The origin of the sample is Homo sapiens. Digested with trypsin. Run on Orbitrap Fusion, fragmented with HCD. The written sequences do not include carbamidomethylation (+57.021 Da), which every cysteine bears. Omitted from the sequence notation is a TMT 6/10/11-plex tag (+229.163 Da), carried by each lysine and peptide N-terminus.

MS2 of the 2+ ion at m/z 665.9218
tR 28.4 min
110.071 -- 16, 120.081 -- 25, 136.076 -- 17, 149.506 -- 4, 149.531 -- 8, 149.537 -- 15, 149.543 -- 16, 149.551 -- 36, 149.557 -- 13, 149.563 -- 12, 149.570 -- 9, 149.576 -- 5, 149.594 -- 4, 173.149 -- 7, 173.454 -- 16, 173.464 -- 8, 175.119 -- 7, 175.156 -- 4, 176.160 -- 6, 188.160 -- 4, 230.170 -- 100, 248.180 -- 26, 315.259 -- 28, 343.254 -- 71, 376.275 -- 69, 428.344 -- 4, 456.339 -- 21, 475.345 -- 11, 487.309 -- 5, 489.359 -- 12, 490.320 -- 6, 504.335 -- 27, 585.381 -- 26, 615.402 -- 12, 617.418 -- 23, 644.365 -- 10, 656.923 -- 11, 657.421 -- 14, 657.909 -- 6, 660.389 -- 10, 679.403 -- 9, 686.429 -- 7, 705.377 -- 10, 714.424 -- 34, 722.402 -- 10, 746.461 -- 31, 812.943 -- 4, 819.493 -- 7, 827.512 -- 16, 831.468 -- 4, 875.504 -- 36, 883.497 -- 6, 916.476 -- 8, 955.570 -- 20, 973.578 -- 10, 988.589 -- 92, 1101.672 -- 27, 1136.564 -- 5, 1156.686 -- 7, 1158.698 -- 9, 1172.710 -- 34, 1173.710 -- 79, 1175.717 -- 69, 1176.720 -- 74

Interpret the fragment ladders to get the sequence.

The precursor at m/z 665.9218, charge 2+, has a neutral mass of 1329.829 Da.

Reading from the C-terminal end, the y series starts at water plus a proton (19.018):
y1 376.275: +357.257 = K(+229.16)
y2 504.335: +128.060 = Q
y3 617.418: +113.083 = L/I
y4 746.461: +129.043 = E
y5 875.504: +129.043 = E
y6 988.589: +113.085 = L/I
Last y -> MH+ (whole peptide): 342.25 = L/I with the terminal +229.16

b series, reading in from the N-terminus, initial value a proton (1.007):
b1 343.254: +342.247 = L/I with the terminal +229.16
b2 456.339: +113.085 = L/I
b3 585.381: +129.042 = E
b4 714.424: +129.043 = E
b5 827.512: +113.088 = L/I
b6 955.570: +128.058 = Q
Going from the last b ion to the whole peptide (MH+ minus water): 357.26 = K(+229.16)

LLEELQK, calculated mass 1329.827 Da, is the peptide that was matched. Note that the steps do not separate L from I.

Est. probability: 0.95
Assignments:
230.170,tag ion
988.589,y6
343.254,b1
376.275,y1
875.504,y5
714.424,b4
746.461,y4
315.259,a1
504.335,y2
585.381,b3
617.418,y3
456.339,b2
955.570,b6
827.512,b5
686.429,a4
487.309,y2-NH3
428.344,a2